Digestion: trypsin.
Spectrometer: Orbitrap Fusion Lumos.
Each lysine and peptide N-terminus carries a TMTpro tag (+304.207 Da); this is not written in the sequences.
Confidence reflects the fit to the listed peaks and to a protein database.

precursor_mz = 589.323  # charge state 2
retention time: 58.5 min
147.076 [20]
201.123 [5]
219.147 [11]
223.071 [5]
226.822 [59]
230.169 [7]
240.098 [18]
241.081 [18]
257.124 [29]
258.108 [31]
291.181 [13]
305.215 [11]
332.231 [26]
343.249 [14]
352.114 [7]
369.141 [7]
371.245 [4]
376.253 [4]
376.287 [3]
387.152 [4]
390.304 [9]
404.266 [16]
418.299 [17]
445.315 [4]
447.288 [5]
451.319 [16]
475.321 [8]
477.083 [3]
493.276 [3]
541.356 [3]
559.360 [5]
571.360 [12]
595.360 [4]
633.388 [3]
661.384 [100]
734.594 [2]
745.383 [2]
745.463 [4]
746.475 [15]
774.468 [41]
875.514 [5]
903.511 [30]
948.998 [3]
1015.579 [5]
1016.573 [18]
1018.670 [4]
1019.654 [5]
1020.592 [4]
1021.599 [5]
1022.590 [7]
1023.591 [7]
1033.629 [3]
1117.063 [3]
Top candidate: IGDALEQQ
Estimated probability: 98%
Elemental formula: C44[13C]7H85N11[15N]2O18
Theoretical neutral mass: 1176.6311 Da
Intensity explained: 49%
Bonds covered: 6 of 7
Measured neutral mass: 1176.631 Da
Residues the ladder does not order: D3-A4
Peak labels: 147.076 [y1], 257.124 [y2-H2O], 258.108 [y2-NH3], 305.215 [cleaved tag], 387.152 [y3-NH3], 390.304 [a1], 418.299 [b1], 475.321 [b2], 633.388 [a4], 661.384 [b4], 746.475 [a5], 774.468 [b5], 875.514 [a6], 903.511 [b6]